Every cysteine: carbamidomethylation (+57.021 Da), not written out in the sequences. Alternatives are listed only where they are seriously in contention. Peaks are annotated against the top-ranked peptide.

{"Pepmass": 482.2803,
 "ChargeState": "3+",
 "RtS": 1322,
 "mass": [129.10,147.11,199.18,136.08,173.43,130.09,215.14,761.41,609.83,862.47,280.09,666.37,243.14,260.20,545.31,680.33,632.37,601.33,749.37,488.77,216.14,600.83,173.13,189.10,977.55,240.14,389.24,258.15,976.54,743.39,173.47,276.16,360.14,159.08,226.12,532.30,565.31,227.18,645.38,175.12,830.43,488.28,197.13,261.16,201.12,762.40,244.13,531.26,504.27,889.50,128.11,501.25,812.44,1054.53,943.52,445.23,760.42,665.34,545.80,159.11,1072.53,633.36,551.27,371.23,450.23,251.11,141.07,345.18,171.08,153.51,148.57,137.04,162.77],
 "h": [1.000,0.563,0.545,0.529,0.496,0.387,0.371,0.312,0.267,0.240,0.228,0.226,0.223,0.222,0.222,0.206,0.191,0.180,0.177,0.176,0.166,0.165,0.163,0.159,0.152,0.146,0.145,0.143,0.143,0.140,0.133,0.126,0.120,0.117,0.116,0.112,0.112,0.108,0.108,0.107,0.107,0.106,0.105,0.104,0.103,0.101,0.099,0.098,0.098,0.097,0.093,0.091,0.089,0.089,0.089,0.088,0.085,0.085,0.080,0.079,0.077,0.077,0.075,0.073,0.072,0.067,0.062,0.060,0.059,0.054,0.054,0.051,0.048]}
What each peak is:
147.11,y1+ +K
260.20,y2+ +L
389.24,y3+ +E
504.27,y4+ +D
632.37,y5+ +K
761.41,y6+ +E
889.50,y7+ +K
976.54,y8+ +S
488.77,y8++
545.31,y9++ +L
609.83,y10++ +E
666.37,y11++ +I
227.18,b2+ +II
129.10,y1-H2O+
130.09,y1-NH3+
371.23,y3-H2O+
743.39,y6-H2O+
600.83,y10-H2O++
199.18,a2+
601.33,y10-H2O++ isotope
977.55,y8+ isotope
Hits:
#1 IIELSKEKDELK (confident)
Elemental formula: C64H113N15O22
Organism: Fusobacterium nucleatum
Measured neutral mass: 1443.819 Da

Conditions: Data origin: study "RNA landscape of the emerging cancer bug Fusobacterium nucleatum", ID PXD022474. Organism of origin: Fusobacterium nucleatum subsp. nucleatum ATCC 23726. Protein digestion was performed with trypsin. MS/MS on Orbitrap Fusion, fragmentation by HCD.